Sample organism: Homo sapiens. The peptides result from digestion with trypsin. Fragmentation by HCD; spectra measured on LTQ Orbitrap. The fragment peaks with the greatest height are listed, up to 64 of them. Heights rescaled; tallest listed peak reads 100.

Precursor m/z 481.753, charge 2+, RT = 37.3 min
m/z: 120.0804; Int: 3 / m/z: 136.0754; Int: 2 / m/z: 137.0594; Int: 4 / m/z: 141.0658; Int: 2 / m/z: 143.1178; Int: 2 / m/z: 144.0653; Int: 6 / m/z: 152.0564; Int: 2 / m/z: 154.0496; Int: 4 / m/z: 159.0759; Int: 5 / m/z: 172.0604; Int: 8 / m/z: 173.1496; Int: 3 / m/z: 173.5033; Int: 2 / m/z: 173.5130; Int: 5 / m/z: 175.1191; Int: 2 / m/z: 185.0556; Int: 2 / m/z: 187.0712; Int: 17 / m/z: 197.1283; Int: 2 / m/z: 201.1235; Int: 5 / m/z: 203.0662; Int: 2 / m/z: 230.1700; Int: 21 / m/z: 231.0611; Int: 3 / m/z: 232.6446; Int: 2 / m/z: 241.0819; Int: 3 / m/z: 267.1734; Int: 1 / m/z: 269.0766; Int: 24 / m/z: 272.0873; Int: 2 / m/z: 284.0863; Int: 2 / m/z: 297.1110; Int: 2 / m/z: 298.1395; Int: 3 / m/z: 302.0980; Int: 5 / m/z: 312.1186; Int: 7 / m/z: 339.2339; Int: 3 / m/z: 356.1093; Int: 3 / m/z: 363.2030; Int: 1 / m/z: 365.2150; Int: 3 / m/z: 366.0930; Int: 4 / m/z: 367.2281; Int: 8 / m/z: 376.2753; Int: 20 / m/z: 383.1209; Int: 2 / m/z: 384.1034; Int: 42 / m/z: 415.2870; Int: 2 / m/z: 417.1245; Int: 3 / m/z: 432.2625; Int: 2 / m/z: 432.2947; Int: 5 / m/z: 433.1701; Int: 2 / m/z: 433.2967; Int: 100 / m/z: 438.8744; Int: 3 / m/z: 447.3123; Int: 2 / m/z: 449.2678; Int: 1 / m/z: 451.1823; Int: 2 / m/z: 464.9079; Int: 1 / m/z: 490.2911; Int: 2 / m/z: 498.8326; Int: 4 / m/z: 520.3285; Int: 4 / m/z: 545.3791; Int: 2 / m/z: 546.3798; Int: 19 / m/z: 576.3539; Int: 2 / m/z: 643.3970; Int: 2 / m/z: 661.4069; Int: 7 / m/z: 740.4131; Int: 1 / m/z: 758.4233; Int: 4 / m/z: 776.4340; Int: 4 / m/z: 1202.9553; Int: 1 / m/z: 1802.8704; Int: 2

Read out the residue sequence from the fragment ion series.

A precursor at m/z 481.753 with charge 2+ means a neutral mass of 961.491 Da.

y ladder, read from the C-terminal end, beginning with water plus a proton (19.018):
y1 376.2753: +357.2575 = K(+229.16)
y2 433.2967: +57.0214 = G
y3 546.3798: +113.0831 = L/I
y4 661.4069: +115.0271 = D
y5 776.4340: +115.0271 = D
Spacing between the final y ion and MH+: 186.06 = perhaps W, or A + D, or E + G (order unknown)

The b series is read from the N-terminus and starts from a proton (1.007):
b ion 187.0712: +186.0639 = perhaps W, or A + D, or E + G (order unknown)
b ion 302.0980: +115.0268 = D
b ion 417.1245: +115.0265 = D
What remains between the final b ion and the whole peptide (MH+, less water)? 527.36 = a gap of unknown composition

Together the steps give <gap 186.0639>DDLGK(tmt), with each open stretch written as its mass. L = Leu or Ile.

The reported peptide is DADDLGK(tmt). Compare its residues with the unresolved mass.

DA weighs 186.064, for the gap of 186.0639.
Whole peptide: calculated 961.492 Da, measured 961.491.

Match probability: 0.99
Fragment matches:
159.0759	a2
187.0712	b2
203.0662	internal DD-CO
230.1700	whole tag
231.0611	internal DD
284.0863	b3-H2O
302.0980	b3
376.2753	y1
415.2870	y2-H2O
417.1245	b4
433.2967	y2
546.3798	y3
643.3970	y4-H2O
661.4069	y4
758.4233	y5-H2O
776.4340	y5